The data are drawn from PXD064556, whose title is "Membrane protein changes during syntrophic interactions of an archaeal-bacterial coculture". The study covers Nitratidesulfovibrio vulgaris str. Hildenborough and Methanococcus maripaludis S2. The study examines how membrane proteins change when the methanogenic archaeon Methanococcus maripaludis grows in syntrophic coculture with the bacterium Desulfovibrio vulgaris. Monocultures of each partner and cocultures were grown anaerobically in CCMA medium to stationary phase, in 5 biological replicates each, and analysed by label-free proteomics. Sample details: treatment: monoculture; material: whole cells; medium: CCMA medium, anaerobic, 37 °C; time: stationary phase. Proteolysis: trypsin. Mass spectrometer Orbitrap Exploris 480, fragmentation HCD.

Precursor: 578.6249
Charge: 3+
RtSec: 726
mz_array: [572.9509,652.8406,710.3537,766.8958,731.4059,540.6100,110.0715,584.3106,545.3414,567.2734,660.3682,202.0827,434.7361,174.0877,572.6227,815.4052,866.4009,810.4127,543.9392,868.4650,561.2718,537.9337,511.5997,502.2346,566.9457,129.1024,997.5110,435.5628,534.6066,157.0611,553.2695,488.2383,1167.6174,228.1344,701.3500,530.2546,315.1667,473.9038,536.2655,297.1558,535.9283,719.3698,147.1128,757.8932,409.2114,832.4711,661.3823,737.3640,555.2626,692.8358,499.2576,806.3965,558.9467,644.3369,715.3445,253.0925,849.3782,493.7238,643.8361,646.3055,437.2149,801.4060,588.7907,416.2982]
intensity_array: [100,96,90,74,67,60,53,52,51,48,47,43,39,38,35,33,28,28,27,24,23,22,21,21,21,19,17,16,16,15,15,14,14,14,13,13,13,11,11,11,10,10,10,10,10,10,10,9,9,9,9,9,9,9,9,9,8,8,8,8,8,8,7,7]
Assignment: NSLDHGIEHADERIK
Match confidence: 99%
Modified residues: none | Formula: C72H116N24O26 | Organism: Methanococcus maripaludis | Neutral mass: 1732.853 Da
Labelled peaks: 147.1128 y1; 416.2982 y3; 545.3414 y4; 660.3682 y5; 731.4059 y6; 868.4650 y7; 434.7361 y7^2+; 997.5110 y8; 499.2576 y8^2+; 1167.6174 y10; 584.3106 y10^2+; 652.8406 y11^2+; 710.3537 y12^2+; 473.9038 y12^3+; 766.8958 y13^2+; 511.5997 y13^3+; 810.4127 y14^2+; 540.6100 y14^3+; 202.0827 b2; 315.1667 b3; 737.3640 b7; 866.4009 b8; 502.2346 b9^2+; 129.1024 y1-18; 643.8361 y11-18^2+; 701.3500 y12-18^2+; 757.8932 y13-18^2+; 801.4060 y14-18^2+; 297.1558 b3-18; 849.3782 b8-17; 493.7238 b9-17^2+; 174.0877 a2; 572.6227 p-18^3+; 572.9509 p-17^3+; 253.0925 int DH; 437.2149 int HGIE; 110.0715 Imm-H; 644.3369 y11-18^2+ M+1